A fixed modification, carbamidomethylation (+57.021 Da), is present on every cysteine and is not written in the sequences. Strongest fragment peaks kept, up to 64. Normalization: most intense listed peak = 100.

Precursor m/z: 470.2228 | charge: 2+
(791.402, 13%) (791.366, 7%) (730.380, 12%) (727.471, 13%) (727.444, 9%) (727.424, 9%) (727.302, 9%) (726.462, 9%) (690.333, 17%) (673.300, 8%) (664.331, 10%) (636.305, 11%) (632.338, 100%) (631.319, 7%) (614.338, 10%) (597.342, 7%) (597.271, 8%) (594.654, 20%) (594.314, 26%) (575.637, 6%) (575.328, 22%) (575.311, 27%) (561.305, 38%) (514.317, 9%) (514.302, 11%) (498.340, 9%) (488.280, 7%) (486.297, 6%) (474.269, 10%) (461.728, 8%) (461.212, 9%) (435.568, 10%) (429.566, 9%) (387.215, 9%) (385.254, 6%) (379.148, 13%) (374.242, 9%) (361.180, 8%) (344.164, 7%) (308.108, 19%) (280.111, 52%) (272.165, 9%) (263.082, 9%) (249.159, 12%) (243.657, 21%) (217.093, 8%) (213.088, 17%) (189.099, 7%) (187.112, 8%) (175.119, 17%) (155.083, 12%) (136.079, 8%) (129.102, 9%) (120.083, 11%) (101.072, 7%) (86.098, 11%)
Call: CFASLADR (confidence 0.90)
Mods: only the fixed ones; Chemical formula: C39H62N12O13S; Intensity explained: 38%; Source protein: E3 ubiquitin-protein ligase HECTD1 (HECTD1, Q9ULT8); Position in protein: 209-216; Organism: Homo sapiens; Precursor neutral mass: 938.431 Da
Explained peaks:
(791.402, 13%) [?] (791.366, 7%) [?] (730.380, 12%) [?] (727.471, 13%) [?] (727.444, 9%) [?] (727.424, 9%) [?] (727.302, 9%) [?] (726.462, 9%) [?] (690.333, 17%) [?] (673.300, 8%) [?] (664.331, 10%) [?] (636.305, 11%) [?] (632.338, 100%) [y6] (631.319, 7%) [?] (614.338, 10%) [y6-H2O] (597.342, 7%) [?] (597.271, 8%) [?] (594.654, 20%) [?] (594.314, 26%) [?] (575.637, 6%) [?] (575.328, 22%) [?] (575.311, 27%) [?] (561.305, 38%) [y5] (514.317, 9%) [?] (514.302, 11%) [?] (498.340, 9%) [?] (488.280, 7%) [?] (486.297, 6%) [?] (474.269, 10%) [y4] (461.728, 8%) [?] (461.212, 9%) [parent-H2O++] (435.568, 10%) [?] (429.566, 9%) [?] (387.215, 9%) [?] (385.254, 6%) [?] (379.148, 13%) [b3] (374.242, 9%) [?] (361.180, 8%) [y3] (344.164, 7%) [?] (308.108, 19%) [b2] (280.111, 52%) [a2] (272.165, 9%) [?] (263.082, 9%) [?] (249.159, 12%) [?] (243.657, 21%) [?] (217.093, 8%) [?] (213.088, 17%) [?] (189.099, 7%) [?] (187.112, 8%) [?] (175.119, 17%) [y1] (155.083, 12%) [?] (136.079, 8%) [?] (129.102, 9%) [?] (120.083, 11%) [immonium F] (101.072, 7%) [?] (86.098, 11%) [immonium L/I]

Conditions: Taxonomy: Homo sapiens. Recorded for this sample: material: induced pluripotent stem cells; strain: 32R1-P32. Digestion enzyme: trypsin. Analysis was carried out on TripleTOF 5600.